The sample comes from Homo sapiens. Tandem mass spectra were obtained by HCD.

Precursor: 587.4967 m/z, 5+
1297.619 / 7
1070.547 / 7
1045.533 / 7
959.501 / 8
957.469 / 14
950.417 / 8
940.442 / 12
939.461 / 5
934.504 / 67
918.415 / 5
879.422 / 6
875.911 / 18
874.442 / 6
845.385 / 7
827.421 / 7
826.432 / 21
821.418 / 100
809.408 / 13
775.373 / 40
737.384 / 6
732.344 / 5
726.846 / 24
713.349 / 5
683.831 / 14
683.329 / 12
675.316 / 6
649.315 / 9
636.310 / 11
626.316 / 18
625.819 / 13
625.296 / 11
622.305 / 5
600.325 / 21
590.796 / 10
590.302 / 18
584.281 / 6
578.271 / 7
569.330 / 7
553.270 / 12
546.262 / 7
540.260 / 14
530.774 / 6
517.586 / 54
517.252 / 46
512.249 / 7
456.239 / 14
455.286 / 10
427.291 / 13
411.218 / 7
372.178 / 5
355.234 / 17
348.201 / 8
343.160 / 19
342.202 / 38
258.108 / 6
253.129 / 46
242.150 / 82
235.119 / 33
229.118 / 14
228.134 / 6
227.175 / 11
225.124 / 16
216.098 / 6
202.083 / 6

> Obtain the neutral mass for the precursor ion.
Multiplying (m/z − 1.00728) by 5 gives a neutral mass of 2932.447 Da.

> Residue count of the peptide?
27 amino acid residues.

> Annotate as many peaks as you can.
517.586 y14+++ isotope
253.129 y2
517.252 y14+++
775.373 y14++
235.119 y2-H2O
726.846 y13++
600.325 y5
826.432 b7
343.160 b3
626.316 y11++ isotope
590.302 y10++
875.911 y17++
355.234 int(LLQ)
957.469 b8
229.118 b2
683.831 y12++ isotope
809.408 b7-NH3
625.819 y11++
683.329 y12++
940.442 b8-NH3
348.201 int(HPL)
546.262 y15+++
1070.547 b9
569.330 b5
202.083 int(GGS)
228.134 int(LGG)
584.281 y17+++
737.384 y6
874.442 y7
372.178 y3-H2O
939.461 b8-H2O

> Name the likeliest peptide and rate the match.
* IDNLLQEMLLGGSPSDAPHAHHPLHPH - 99%

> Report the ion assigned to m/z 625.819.
The peak at m/z 625.819 is y11++: the last 11 residues (APHAHHPLHPH), charge 2+.

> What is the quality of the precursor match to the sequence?
The error is +2.3 ppm relative to the theoretical m/z of 587.4953.

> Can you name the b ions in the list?
b2, b3, b5, b7, b8 and b9.

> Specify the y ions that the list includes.
y2, y5, y6, y7, y10, y11, y12, y13, y14, y15 and y17.